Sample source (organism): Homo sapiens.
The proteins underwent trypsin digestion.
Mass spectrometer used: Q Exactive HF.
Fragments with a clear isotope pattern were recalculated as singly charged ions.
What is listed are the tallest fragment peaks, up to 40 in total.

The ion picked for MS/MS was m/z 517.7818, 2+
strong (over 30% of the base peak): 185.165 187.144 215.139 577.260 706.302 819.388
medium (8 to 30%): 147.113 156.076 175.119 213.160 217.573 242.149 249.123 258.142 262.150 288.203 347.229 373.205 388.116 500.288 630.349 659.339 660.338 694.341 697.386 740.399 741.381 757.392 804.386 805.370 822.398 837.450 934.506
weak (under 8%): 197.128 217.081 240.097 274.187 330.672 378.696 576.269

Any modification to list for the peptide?
Yes. To be listed: oxidation on M5.

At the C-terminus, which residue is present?
K, lysine.

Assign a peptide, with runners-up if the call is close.
VLQEM[+15.9949]ASLK
Reliability: 0.99

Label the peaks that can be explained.
185.165 (a2); 822.398 (y7); 147.113 (y1); 694.341 (y6); 804.386 (y7-H2O); 805.370 (y7-NH3); 347.229 (y3); 213.160 (b2); 630.349 (y6-CH4SO)